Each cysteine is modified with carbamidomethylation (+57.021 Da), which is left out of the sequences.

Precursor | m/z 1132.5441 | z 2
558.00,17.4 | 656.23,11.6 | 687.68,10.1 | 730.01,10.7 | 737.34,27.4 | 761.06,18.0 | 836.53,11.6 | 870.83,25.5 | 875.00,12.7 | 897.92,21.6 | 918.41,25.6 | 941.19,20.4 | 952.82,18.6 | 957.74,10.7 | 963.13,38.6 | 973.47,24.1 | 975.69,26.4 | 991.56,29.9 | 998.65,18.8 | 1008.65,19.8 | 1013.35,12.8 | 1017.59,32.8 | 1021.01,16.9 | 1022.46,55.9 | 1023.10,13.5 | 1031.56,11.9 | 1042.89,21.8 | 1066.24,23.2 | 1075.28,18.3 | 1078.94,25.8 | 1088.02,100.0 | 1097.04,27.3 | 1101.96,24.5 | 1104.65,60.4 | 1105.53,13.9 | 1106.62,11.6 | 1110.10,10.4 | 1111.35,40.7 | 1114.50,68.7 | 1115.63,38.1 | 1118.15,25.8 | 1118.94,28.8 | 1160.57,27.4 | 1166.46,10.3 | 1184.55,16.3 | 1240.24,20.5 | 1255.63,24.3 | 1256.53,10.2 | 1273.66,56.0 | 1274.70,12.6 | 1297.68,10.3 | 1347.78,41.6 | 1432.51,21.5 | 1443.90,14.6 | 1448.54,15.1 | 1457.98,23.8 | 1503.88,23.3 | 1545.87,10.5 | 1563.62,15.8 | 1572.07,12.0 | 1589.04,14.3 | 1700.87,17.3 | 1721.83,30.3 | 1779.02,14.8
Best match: YTWLEQGILDQSEGTGPWIA, fairly confident
Mods: none; Elemental formula: C104H150N24O33; Monoisotopic mass: 2263.0797 Da; Cleavages seen: 7 of 19; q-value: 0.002; Protein: Probable acyl-CoA dehydrogenase FadE10 (fadE10, P9WQF7); Location: 604-623; Organism: Mycobacterium tuberculosis; Specificity: one end was not made by the enzyme
Peak identities:
973.47 → b8-H2O
991.56 → b8
1104.65 → b9
1105.53 → b9 isotope
1160.57 → y11
1255.63 → y12-H2O
1256.53 → y12-H2O isotope
1273.66 → y12
1274.70 → y12 isotope
1347.78 → b11
1443.90 → y14
1545.87 → b13-H2O
1700.87 → y16
1721.83 → b15
1779.02 → b16

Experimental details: Material from Mycobacterium tuberculosis variant bovis BCG was analysed. Conditions of this sample: strain: BCG; material: membrane vesicles; extract: SDS-PAGE in-gel tryptic digest. Cleaved with trypsin. Instrument | LTQ Orbitrap Velos Pro. MS2 resolution: low (0.5 m/z tolerance).